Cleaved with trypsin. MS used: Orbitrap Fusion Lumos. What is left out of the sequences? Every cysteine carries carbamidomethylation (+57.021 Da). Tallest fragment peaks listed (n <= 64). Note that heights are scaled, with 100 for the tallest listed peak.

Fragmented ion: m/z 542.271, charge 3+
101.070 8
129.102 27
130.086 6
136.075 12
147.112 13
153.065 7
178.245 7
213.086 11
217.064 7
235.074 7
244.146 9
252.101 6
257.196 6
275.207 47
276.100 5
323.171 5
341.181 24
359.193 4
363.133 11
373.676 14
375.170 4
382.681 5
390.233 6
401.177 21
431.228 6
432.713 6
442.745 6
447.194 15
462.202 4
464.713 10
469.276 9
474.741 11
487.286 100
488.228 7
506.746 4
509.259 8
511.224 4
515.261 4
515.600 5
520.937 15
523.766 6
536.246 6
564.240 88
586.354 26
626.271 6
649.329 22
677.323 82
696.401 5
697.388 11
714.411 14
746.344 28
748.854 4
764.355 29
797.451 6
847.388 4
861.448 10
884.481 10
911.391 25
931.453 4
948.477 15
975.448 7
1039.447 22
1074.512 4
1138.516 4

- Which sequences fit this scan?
  RDEYISM(ox)QVPDKK
Match confidence: almost certain, 99%

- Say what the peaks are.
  {"487.286": "y_4", "564.240": "b_4", "677.323": "b_5", "275.207": "y_2", "764.355": "b_6", "746.344": "b_6-H2O", "129.102": "y_1-H2O", "586.354": "y_5", "911.391": "b_7", "341.181": "int(PDK)", "1039.447": "b_8", "649.329": "a_5", "401.177": "b_3", "948.477": "y_8", "447.194": "b_7-H2O(2+)", "520.937": "precursor-CH4SO(3+)", "373.676": "b_6-H2O(2+)", "714.411": "y_6", "147.112": "y_1", "136.075": "imm(Y)", "474.741": "y_8(2+)", "697.388": "y_6-NH3", "213.086": "int(PD)", "363.133": "int(SM(ox)Q)", "861.448": "y_7", "884.481": "y_8-CH4SO", "469.276": "y_4-H2O", "244.146": "y_4(2+)", "101.070": "imm(Q)", "217.064": "int(SM(ox)-H2O)", "975.448": "b_8-CH4SO", "235.074": "int(SM(ox))", "431.228": "y_7(2+)", "797.451": "y_7-CH4SO", "390.233": "y_3", "536.246": "a_4", "257.196": "y_2-H2O", "130.086": "y_1-NH3", "442.745": "y_8-CH4SO(2+)", "276.100": "int(M(ox)Q)", "382.681": "b_6(2+)", "696.401": "y_6-H2O", "1138.516": "b_9", "462.202": "int(SM(ox)QV)", "847.388": "b_7-CH4SO", "1074.512": "b_9-CH4SO", "375.170": "int(M(ox)QV)", "511.224": "b_8-H2O(2+)", "931.453": "y_8-NH3"}